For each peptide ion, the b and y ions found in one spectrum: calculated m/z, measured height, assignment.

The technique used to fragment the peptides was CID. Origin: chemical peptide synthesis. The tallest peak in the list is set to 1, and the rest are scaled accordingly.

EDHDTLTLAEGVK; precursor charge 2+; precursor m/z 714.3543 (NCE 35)
<303.203, 0.09> <y_3>
<382.136, 0.06> <b_3>
<432.245, 0.07> <y_4>
<463.217, 0.01> <b_8^2+>
<497.163, 0.07> <b_4>
<498.735, 0.02> <b_9^2+>
<503.282, 0.14> <y_5>
<563.257, 0.02> <b_10^2+>
<591.767, 0.02> <b_11^2+>
<592.320, 1.00> <y_11^2+>
<598.210, 0.05> <b_5>
<616.366, 0.11> <y_6>
<641.302, 0.02> <b_12^2+>
<649.833, 0.14> <y_12^2+>
<717.414, 0.07> <y_7>
<812.342, 0.04> <b_7>
<830.498, 0.22> <y_8>
<925.426, 0.05> <b_8>
<931.546, 0.33> <y_9>
<996.463, 0.05> <b_9>
<1046.573, 0.31> <y_10>
<1125.506, 0.06> <b_10>
<1182.527, 0.03> <b_11>
<1183.632, 0.02> <y_11>
<1281.596, 0.06> <b_12>

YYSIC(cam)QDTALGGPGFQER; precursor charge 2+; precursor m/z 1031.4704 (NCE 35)
<304.162, 0.01> <y_2>
<414.166, 0.02> <b_3>
<432.220, 0.06> <y_3>
<579.289, 0.03> <y_4>
<636.310, 0.02> <y_5>
<687.281, 0.02> <b_5>
<733.363, 0.36> <y_6>
<768.349, 0.07> <y_14^2+>
<790.384, 0.45> <y_7>
<815.339, 0.03> <b_6>
<824.891, 0.05> <y_15^2+>
<847.406, 1.00> <y_8>
<868.407, 0.17> <y_16^2+>
<930.366, 0.10> <b_7>
<949.939, 0.02> <y_17^2+>
<960.490, 0.43> <y_9>
<1102.451, 0.10> <b_9>
<1132.575, 0.14> <y_11>
<1215.535, 0.18> <b_10>
<1247.601, 0.15> <y_12>
<1272.557, 0.11> <b_11>
<1329.578, 0.09> <b_12>
<1375.660, 0.10> <y_13>
<1483.652, 0.02> <b_14>
<1535.691, 0.19> <y_14>
<1630.721, 0.05> <b_15>
<1648.775, 0.01> <y_15>
<1735.807, 0.02> <y_16>
<1758.779, 0.03> <b_16>
<1887.822, 0.03> <b_17>

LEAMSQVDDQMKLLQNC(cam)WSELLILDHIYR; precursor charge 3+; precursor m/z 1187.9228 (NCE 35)
<338.182, 0.02> <y_2>
<352.180, 0.03> <y_5^2+>
<445.212, 0.02> <b_4>
<451.266, 0.06> <y_3>
<521.806, 0.03> <y_8^2+>
<532.244, 0.05> <b_5>
<578.348, 0.02> <y_9^2+>
<588.325, 0.24> <y_4>
<642.869, 0.05> <y_10^2+>
<660.302, 0.06> <b_6>
<686.385, 0.08> <y_11^2+>
<703.352, 0.22> <y_5>
<745.355, 0.05> <b_13^2+>
<759.371, 0.10> <b_7>
<779.425, 0.14> <y_12^2+>
<801.897, 0.06> <b_14^2+>
<816.436, 0.48> <y_6>
<859.440, 0.12> <y_13^2+>
<865.926, 0.06> <b_15^2+>
<874.398, 0.08> <b_8>
<916.462, 0.13> <y_14^2+>
<922.948, 0.04> <b_16^2+>
<929.520, 0.39> <y_7>
<980.491, 0.12> <y_15^2+>
<989.424, 0.07> <b_9>
<1002.963, 0.10> <b_17^2+>
<1037.033, 0.19> <y_16^2+>
<1042.604, 0.42> <y_8>
<1093.575, 0.20> <y_17^2+>
<1096.003, 0.22> <b_18^2+>
<1117.483, 0.12> <b_10>
<1139.519, 0.16> <b_19^2+>
<1155.688, 1.00> <y_9>
<1157.622, 0.33> <y_18^2+>
<1204.040, 0.04> <b_20^2+>
<1223.143, 0.16> <y_19^2+>
<1248.524, 0.10> <b_11>
<1260.582, 0.08> <b_21^2+>
<1284.731, 0.13> <y_10>
<1287.172, 0.31> <y_20^2+>
<1317.124, 0.13> <b_22^2+>
<1344.685, 0.34> <y_21^2+>
<1371.763, 0.28> <y_11>
<1373.666, 0.09> <b_23^2+>
<1376.618, 0.09> <b_12>
<1402.199, 0.48> <y_22^2+>
<1430.208, 0.06> <b_24^2+>
<1451.733, 0.23> <y_23^2+>
<1487.722, 0.05> <b_25^2+>
<1489.703, 0.25> <b_13>
<1515.762, 0.14> <y_24^2+>
<1557.842, 0.11> <y_12>
<1559.278, 0.19> <y_25^2+>
<1602.787, 0.15> <b_14>
<1612.793, 0.14> <b_27^2+>
<1624.799, 0.08> <y_26^2+>
<1660.317, 0.38> <y_27^2+>
<1694.325, 0.07> <b_28^2+>
<1717.873, 0.02> <y_13>
<1724.839, 0.02> <y_28^2+>
<1730.845, 0.08> <b_15>
<1831.916, 0.04> <y_14>
<1844.888, 0.03> <b_16>
<1959.974, 0.03> <y_15>

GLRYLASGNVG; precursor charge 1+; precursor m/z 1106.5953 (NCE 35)
<327.214, 0.13> <b_3>
<433.204, 0.03> <y_5>
<490.277, 0.14> <b_4>
<504.241, 0.03> <y_6>
<603.361, 0.17> <b_5>
<617.325, 0.06> <y_7>
<674.398, 0.29> <b_6>
<761.430, 0.22> <b_7>
<780.389, 0.04> <y_8>
<818.452, 0.22> <b_8>
<932.495, 1.00> <b_9>
<936.490, 0.48> <y_9>
<1031.563, 0.65> <b_10>
<1049.574, 0.41> <y_10>

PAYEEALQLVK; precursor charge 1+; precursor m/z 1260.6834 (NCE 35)
<461.203, 0.16> <b_4>
<487.324, 0.06> <y_4>
<590.246, 0.22> <b_5>
<600.408, 0.07> <y_5>
<661.283, 0.41> <b_6>
<671.445, 0.12> <y_6>
<774.367, 0.42> <b_7>
<800.488, 0.09> <y_7>
<902.425, 0.81> <b_8>
<929.530, 0.04> <y_8>
<1015.509, 1.00> <b_9>
<1092.594, 0.08> <y_9>
<1114.578, 0.36> <b_10>
<1163.631, 0.02> <y_10>

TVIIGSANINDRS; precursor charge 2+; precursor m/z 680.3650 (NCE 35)
<201.123, 0.07> <b_2>
<262.151, 0.04> <y_2>
<314.207, 0.28> <b_3>
<377.178, 0.04> <y_3>
<427.292, 0.18> <b_4>
<438.712, 0.02> <y_8^2+>
<467.223, 0.03> <y_9^2+>
<484.313, 0.07> <b_5>
<491.221, 0.26> <y_4>
<523.765, 0.26> <y_10^2+>
<571.345, 0.25> <b_6>
<580.307, 0.88> <y_11^2+>
<604.305, 0.11> <y_5>
<627.844, 0.45> <b_12^2+>
<629.841, 0.03> <y_12^2+>
<642.382, 0.13> <b_7>
<718.348, 0.38> <y_6>
<756.425, 0.05> <b_8>
<789.385, 0.22> <y_7>
<869.509, 0.16> <b_9>
<876.417, 0.31> <y_8>
<933.438, 1.00> <y_9>
<983.552, 0.03> <b_10>
<1046.522, 0.38> <y_10>
<1098.579, 0.03> <b_11>
<1159.607, 0.15> <y_11>

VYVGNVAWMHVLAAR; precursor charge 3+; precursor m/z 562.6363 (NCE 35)
<263.139, 0.13> <b_2>
<317.193, 0.01> <y_3>
<362.207, 0.03> <b_3>
<492.266, 0.05> <y_8^2+>
<527.784, 0.08> <y_9^2+>
<529.346, 0.02> <y_5>
<577.319, 0.02> <y_10^2+>
<634.340, 0.04> <y_11^2+>
<662.851, 0.35> <y_12^2+>
<703.377, 0.01> <b_7>
<712.385, 1.00> <y_13^2+>
<793.917, 0.09> <y_14^2+>

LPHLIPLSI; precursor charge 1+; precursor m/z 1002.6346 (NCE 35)
<348.203, 0.06> <b_3>
<429.271, 0.07> <y_4>
<461.287, 0.22> <b_4>
<542.355, 0.07> <y_5>
<574.371, 1.00> <b_5>
<655.439, 0.02> <y_6>
<671.424, 0.04> <b_6>
<784.508, 0.09> <b_7>
<792.498, 0.65> <y_7>
<871.540, 0.21> <b_8>
<889.551, 0.05> <y_8>

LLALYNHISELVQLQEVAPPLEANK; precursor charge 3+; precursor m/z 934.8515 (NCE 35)
<332.193, 0.01> <y_3>
<461.235, 0.03> <y_4>
<598.320, 0.02> <y_11^2+>
<634.356, 0.02> <b_11^2+>
<683.890, 0.02> <b_12^2+>
<718.891, 0.01> <y_13^2+>
<747.919, 0.01> <b_13^2+>
<768.425, 1.00> <y_7>
<804.461, 0.05> <b_14^2+>
<839.462, 0.20> <y_8>
<868.491, 0.06> <b_15^2+>
<982.546, 0.19> <b_17^2+>
<1018.065, 0.83> <b_18^2+>
<1067.573, 0.05> <y_10>
<1154.620, 0.01> <b_10>
<1171.660, 0.10> <b_21^2+>
<1195.632, 0.03> <y_11>
<1196.629, 0.01> <y_21^2+>
<1236.181, 0.08> <b_22^2+>
<1267.704, 0.03> <b_11>
<1271.699, 0.06> <b_23^2+>
<1328.721, 0.03> <b_24^2+>
<1366.773, 0.09> <b_12>
<1494.832, 0.01> <b_13>
<1607.916, 0.01> <b_14>

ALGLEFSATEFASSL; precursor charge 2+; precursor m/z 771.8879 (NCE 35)
<219.134, 0.02> <y_2>
<242.150, 0.02> <b_3>
<306.166, 0.15> <y_3>
<355.234, 0.05> <b_4>
<377.203, 0.08> <y_4>
<484.277, 0.15> <b_5>
<524.271, 0.33> <y_5>
<631.345, 0.33> <b_6>
<653.314, 0.37> <y_6>
<718.377, 0.16> <b_7>
<754.362, 1.00> <y_7>
<789.414, 0.26> <b_8>
<825.399, 0.13> <y_8>
<890.462, 0.19> <b_9>
<912.431, 0.30> <y_9>
<1019.504, 0.47> <b_10>
<1059.499, 0.18> <y_10>
<1166.573, 0.29> <b_11>
<1188.542, 0.08> <y_11>
<1237.610, 0.46> <b_12>
<1301.626, 0.01> <y_12>
<1324.642, 0.30> <b_13>
<1411.674, 0.03> <b_14>